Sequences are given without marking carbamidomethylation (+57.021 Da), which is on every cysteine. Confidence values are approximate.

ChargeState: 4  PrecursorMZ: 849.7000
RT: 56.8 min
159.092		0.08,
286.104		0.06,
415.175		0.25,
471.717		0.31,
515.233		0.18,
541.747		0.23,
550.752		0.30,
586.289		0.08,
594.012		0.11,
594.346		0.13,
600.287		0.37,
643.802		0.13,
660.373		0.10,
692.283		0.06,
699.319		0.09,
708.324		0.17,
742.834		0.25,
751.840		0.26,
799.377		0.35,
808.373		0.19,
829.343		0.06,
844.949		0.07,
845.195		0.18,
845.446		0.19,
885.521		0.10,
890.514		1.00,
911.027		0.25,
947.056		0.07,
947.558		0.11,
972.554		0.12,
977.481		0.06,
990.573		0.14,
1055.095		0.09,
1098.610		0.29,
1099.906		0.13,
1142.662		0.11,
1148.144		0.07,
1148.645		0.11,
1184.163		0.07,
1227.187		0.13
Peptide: [Acetyl]-GSNMFNHLSAVSESIPALGWIAVSPKPGPYVK
How sure: good
Modified residues: acetylation on the N-terminus | Calculated monoisotopic mass: 3394.7384 Da | Error: +9.6 ppm | Explained intensity: 44% | Organism: Homo sapiens | Neutral mass: 3394.771 Da | Order taken from the database: G1-L8, S9-A10, P16-I21, A22-V23, P25-K26, P27-K32
Fragment annotation:
159.092		0.08 imm. W,
286.104		0.06 unassigned,
415.175		0.25 unassigned,
471.717		0.31 unassigned,
515.233		0.18 unassigned,
541.747		0.23 unassigned,
550.752		0.30 unassigned,
586.289		0.08 unassigned,
594.012		0.11 y17³⁺,
594.346		0.13 y17³⁺+i,
600.287		0.37 unassigned,
643.802		0.13 unassigned,
660.373		0.10 y6,
692.283		0.06 unassigned,
699.319		0.09 unassigned,
708.324		0.17 unassigned,
742.834		0.25 unassigned,
751.840		0.26 unassigned,
799.377		0.35 unassigned,
808.373		0.19 unassigned,
829.343		0.06 unassigned,
844.949		0.07 unassigned,
845.195		0.18 parent-H2O⁴⁺,
845.446		0.19 parent-H2O⁴⁺+i,
885.521		0.10 y8,
890.514		1.00 y17²⁺,
911.027		0.25 unassigned,
947.056		0.07 y18²⁺,
947.558		0.11 y18²⁺+i,
972.554		0.12 y9,
977.481		0.06 unassigned,
990.573		0.14 y19²⁺,
1055.095		0.09 y20²⁺,
1098.610		0.29 y21²⁺,
1099.906		0.13 unassigned,
1142.662		0.11 y11,
1148.144		0.07 y22²⁺,
1148.645		0.11 y22²⁺+i,
1184.163		0.07 unassigned,
1227.187		0.13 y24²⁺

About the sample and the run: Species: Homo sapiens. The peptides come from proteins digested with trypsin. Fragmentation type: HCD.